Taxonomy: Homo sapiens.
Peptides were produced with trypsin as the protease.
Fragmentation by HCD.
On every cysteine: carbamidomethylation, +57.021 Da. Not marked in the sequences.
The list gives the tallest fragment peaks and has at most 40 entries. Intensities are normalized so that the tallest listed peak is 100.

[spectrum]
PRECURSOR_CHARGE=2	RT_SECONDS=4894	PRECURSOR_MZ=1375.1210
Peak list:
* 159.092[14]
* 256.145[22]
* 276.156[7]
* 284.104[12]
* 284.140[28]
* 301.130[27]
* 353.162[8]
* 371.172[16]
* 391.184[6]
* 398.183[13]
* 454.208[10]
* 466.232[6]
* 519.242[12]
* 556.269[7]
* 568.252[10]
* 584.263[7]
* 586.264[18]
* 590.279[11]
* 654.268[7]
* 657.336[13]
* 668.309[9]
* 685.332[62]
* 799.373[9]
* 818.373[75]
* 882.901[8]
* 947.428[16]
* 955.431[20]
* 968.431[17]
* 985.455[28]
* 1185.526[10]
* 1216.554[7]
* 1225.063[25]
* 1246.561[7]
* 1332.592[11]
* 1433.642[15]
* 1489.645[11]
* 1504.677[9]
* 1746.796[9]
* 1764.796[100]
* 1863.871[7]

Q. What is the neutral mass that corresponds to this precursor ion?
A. It comes to 2748.227 Da, via (m/z − 1.00728) × 2.

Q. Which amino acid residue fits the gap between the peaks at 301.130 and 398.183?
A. The gap comes to 97.053. The residue that fits is proline (P), residue mass 97.053.

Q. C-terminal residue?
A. Lysine [K].

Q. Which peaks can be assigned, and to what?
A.
mz,ion
1764.80,y16
818.37,y8
685.33,int. PWSTNV
985.46,b8
284.14,int. PW
301.13,b2
1225.06,y22++
256.15,int. PW-CO
955.43,y9
586.26,int. PWSTN
968.43,b8-NH3
371.17,int. PWS
1433.64,y13
159.09,immonium W
398.18,b3
519.24,y5
284.10,b2-NH3
590.28,y6
1332.59,y12
1185.53,y11
1746.80,y16-H2O
1504.68,y14
353.16,int. PWS-H2O
882.90,y16++
1863.87,y17
1216.55,y22-NH3++
556.27,a4
654.27,b5-NH3
276.16,y2
584.26,b4
391.18,y3

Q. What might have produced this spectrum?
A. WNPWSTNVPYATFTEHPMAGADEK
Estimated confidence: 0.99

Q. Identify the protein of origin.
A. Tumor protein p63-regulated gene 1-like protein (TPRG1L, Q5T0D9), residues 179 to 202.

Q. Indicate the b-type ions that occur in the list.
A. b2, b3, b4 and b8.

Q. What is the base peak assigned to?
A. Assignment for m/z 1764.796: y16, i.e. the last 16 residues (PYATFTEHPMAGADEK), charge 1+.